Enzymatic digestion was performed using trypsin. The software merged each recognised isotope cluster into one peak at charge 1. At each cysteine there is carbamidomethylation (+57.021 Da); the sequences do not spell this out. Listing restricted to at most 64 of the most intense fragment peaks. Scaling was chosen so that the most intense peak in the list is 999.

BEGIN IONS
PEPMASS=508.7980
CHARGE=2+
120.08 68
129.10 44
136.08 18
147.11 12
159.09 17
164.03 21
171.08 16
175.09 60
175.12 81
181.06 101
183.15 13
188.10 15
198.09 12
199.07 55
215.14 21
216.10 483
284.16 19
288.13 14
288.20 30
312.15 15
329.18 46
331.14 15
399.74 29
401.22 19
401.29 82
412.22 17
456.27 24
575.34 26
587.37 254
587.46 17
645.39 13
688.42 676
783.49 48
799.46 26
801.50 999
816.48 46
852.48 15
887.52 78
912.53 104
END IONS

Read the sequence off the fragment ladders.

A precursor at m/z 508.7980 with charge 2+ means a neutral mass of 1015.581 Da.

y ions, from the C-terminus, starting at water plus a proton (19.018):
y1 175.12: +156.10 = R
y2 288.20: +113.08 = L/I
y3 401.29: +113.09 = L/I
y4 587.37: +186.08 = W
y5 688.42: +101.05 = T
y6 801.50: +113.08 = L/I
From the last y ion up to MH+: 215.09 = possibly N + T, or Q + S (order not shown)

b ladder (N-terminus first), start = proton (1.007):
b2 216.10: +215.09 = possibly N + T, or Q + S (order not shown)
b3 329.18: +113.08 = L/I

From these steps alone: [215.09]LTWLLR. L is written for L/I.

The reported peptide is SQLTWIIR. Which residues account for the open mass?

The gap of 215.09 is SQ, calculated 215.091.
Its calculated mass is 1015.581 Da, and the precursor gives 1015.581.

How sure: secure
Interpreted peaks:
- 159.09: immonium W
- 175.12: y1
- 188.10: a2
- 198.09: b2-H2O
- 199.07: b2-NH3
- 215.14: int LT
- 216.10: b2
- 288.13: int TW
- 288.20: y2
- 312.15: b3-NH3
- 329.18: b3
- 401.22: int LTW
- 401.29: y3
- 412.22: b4-H2O
- 456.27: y7-H2O++
- 587.37: y4
- 688.42: y5
- 783.49: y6-H2O
- 801.50: y6
- 912.53: y7-NH3